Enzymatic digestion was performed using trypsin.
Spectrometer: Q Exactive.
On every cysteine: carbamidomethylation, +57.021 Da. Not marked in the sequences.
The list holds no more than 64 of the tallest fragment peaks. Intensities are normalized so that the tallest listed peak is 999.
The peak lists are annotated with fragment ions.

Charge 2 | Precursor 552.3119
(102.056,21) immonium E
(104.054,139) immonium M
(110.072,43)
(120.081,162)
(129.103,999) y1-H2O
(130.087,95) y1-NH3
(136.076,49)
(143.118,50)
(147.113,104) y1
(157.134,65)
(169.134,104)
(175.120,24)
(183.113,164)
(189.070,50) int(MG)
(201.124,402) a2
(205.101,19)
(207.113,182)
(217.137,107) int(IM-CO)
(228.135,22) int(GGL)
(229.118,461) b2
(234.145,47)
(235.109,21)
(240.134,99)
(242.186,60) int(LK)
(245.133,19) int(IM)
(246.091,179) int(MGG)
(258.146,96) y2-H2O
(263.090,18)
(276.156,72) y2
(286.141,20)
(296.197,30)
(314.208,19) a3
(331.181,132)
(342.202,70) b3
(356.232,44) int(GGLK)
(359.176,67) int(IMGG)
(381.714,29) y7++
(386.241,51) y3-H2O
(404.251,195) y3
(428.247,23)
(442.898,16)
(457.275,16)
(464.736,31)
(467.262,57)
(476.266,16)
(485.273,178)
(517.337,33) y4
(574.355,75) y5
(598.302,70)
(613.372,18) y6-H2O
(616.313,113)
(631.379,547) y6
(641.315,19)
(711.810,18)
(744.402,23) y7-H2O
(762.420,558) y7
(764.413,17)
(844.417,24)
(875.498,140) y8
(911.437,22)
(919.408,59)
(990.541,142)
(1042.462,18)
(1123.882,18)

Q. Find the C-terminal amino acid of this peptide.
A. Lysine, K.

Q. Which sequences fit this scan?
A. LDIMGGLKEK
How sure: 0.99

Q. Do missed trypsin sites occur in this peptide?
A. Cleavage was missed after K8, for a total of 1.

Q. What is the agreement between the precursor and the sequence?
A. Calculated m/z 552.3101 implies an error of +3.3 ppm.